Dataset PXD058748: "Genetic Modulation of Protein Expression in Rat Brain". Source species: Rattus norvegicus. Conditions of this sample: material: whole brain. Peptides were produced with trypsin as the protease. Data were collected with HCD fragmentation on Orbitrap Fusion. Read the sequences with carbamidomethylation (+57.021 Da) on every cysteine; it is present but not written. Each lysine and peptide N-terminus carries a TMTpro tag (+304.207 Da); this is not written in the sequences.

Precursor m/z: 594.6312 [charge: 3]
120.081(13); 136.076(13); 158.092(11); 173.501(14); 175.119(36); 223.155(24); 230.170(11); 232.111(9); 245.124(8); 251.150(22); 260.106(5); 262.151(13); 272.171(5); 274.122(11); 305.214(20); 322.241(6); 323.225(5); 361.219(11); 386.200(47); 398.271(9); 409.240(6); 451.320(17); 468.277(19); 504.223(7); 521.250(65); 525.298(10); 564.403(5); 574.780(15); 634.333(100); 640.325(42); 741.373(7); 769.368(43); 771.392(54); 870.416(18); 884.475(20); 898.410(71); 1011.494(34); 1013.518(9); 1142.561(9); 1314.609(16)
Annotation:
634.33 → y5
898.41 → b5
521.25 → y4
771.39 → y6
386.20 → y6 2+
769.37 → b4
640.33 → b3
175.12 → y1
1011.49 → b6
223.16 → internal-LH-CO
251.15 → internal-LH
305.21 → intact tag
884.48 → y7
468.28 → b1
870.42 → a5
1314.61 → y11
574.78 → b7 2+
136.08 → imm Y
262.15 → y2
274.12 → internal-LC
158.09 → y1-NH3
361.22 → y3
525.30 → b2
1142.56 → y9
1013.52 → y8
232.11 → internal-CV-CO
245.12 → y2-NH3
504.22 → y4-NH3
741.37 → a4
260.11 → internal-CV
Best hit: YGDEELHLCVSR (confidence 99%)
Modified residues: only the fixed ones
Elemental formula: C70[13C]7H121N19[15N]2O25S
Precursor mass error: -1.2 ppm
Intensity explained: 89%
Cleavages seen: 11 of 11